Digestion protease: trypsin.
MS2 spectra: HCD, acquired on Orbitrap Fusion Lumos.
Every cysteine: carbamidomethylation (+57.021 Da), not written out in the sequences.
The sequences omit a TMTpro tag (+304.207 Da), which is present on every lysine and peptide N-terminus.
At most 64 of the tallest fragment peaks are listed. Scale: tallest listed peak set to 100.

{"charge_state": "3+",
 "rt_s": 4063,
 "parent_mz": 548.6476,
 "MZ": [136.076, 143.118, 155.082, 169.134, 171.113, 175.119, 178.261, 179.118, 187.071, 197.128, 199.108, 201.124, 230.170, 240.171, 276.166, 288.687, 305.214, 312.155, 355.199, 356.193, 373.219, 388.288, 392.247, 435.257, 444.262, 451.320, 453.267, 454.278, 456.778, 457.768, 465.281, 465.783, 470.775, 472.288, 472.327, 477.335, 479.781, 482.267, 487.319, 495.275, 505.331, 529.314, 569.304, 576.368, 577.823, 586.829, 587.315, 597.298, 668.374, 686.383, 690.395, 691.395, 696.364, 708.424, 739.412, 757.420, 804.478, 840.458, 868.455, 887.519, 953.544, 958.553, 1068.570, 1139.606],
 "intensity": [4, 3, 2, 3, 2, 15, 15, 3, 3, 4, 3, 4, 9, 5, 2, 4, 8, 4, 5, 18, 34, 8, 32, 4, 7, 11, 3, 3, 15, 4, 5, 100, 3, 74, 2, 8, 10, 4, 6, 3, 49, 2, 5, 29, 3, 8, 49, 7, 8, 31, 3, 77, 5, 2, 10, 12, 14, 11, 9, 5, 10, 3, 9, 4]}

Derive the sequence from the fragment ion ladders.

The precursor ion at m/z 548.6476 carries charge 3+, so its neutral mass is 1642.921 Da.

Series: y; read from: C-terminus; start: water plus a proton (19.018):
y1 175.119: +156.101 = R
y2 276.166: +101.047 = T
y3 373.219: +97.053 = P
y4 472.288: +99.069 = V
y5 587.315: +115.027 = D
y6 686.383: +99.068 = V
y7 757.420: +71.037 = A
y8 840.458: +83.038 = T(-18.01)
y9 953.544: +113.086 = L/I
y10 1068.570: +115.026 = D
y11 1139.606: +71.036 = A
The gap from the last y ion to the whole peptide (MH+) is 504.32, which corresponds to possibly L/I + S, or T + V, after taking off the terminal +304.21

We read the b series from the N-terminus, starting from a proton (1.007):
b1 392.247: +391.240 = S with the terminal +304.21
b2 505.331: +113.084 = L/I
b3 576.368: +71.037 = A
b4 691.395: +115.027 = D
b5 804.478: +113.083 = L/I
b6 887.519: +83.041 = T(-18.01)
b7 958.553: +71.034 = A

The sequence assigned to this spectrum is SLADLT(-18.01)AVDVPTR, and its computed mass is 1642.921 Da. Telling L from I takes more than these masses.

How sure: 0.90
Fragment assignments: 143.118 [internal AV-CO]; 155.082 [internal T(-18.01)A]; 169.134 [internal LT(-18.01)-CO]; 171.113 [internal AV]; 175.119 [y1]; 179.118 [internal LT(-18.01)-H2O]; 187.071 [internal AD]; 197.128 [internal LT(-18.01)]; 199.108 [internal PT]; 276.166 [y2]; 305.214 [intact tag]; 312.155 [internal DLT(-18.01)]; 356.193 [y3-NH3]; 373.219 [y3]; 392.247 [b1]; 454.278 [y4-H2O]; 472.288 [y4]; 477.335 [a2]; 487.319 [b2-H2O]; 505.331 [b2]; 569.304 [y5-H2O]; 576.368 [b3]; 587.315 [y5]; 668.374 [y6-H2O]; 686.383 [y6]; 691.395 [b4]; 739.412 [y7-H2O]; 757.420 [y7]; 804.478 [b5]; 840.458 [y8]; 887.519 [b6]; 953.544 [y9]; 958.553 [b7]; 1068.570 [y10]; 1139.606 [y11]